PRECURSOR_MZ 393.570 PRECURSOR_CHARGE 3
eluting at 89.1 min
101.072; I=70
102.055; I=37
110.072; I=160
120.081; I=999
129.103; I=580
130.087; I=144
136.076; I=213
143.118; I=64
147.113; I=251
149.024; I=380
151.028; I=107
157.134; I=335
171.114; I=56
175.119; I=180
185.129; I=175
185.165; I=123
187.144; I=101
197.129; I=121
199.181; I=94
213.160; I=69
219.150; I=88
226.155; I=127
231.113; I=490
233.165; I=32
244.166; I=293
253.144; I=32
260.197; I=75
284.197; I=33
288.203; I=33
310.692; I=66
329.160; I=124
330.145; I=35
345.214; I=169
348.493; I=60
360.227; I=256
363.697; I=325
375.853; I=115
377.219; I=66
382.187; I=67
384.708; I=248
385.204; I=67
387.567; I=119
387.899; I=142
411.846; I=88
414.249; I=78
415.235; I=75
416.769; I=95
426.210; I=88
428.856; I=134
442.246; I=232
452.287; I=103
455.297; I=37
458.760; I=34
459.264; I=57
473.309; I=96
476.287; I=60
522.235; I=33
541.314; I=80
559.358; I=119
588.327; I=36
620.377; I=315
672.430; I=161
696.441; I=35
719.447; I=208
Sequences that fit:
  QFAIVFKTPK: 99%
PTMs: none
Backbone bonds with an ion: 8 of 9
Protein: Nuclear factor NF-kappa-B p105 subunit (NFKB1, P19838)
Residues: 308-317
Organism: Homo sapiens
Annotated peaks: y1+ 147.113 | y2+ 244.166 | y3+ 345.214 | y4+ 473.309 | y5+ 620.377 | y5++ 310.692 | y6+ 719.447 | y6++ 360.227 | y7++ 416.769 | y8++ 452.287 | y1-H2O+ 129.103 | y1-NH3+ 130.087 | y2-H2O+ 226.155 | y4-H2O+ 455.297 | b3-H2O+ 329.160 | b3-NH3+ 330.145 | b4-H2O+ 442.246 | b5-H2O+ 541.314 | b8-H2O++ 459.264 | a1+ 101.072 | prec-H2O+++ 387.567 | internal AI-CO 157.134 | internal AI 185.129 | internal IV-CO 185.165 | internal IV 213.160 | internal AIV 284.197 | internal FKT 377.219 | internal VFKT 476.287 | immonium F 120.081 | prec-H2O+++ iso1 387.899

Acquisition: This one is from Homo sapiens. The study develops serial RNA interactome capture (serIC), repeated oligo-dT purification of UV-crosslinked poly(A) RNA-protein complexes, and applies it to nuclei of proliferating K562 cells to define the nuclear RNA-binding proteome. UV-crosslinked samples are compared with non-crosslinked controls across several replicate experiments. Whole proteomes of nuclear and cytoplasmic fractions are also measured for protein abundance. The sample: strain: K562; material: cytoplasmic fraction; extract: total protein; method: nanoLC-MS/MS Q Exactive Plus, data-dependent. Proteins were cut into peptides with trypsin. Fragmentation: HCD.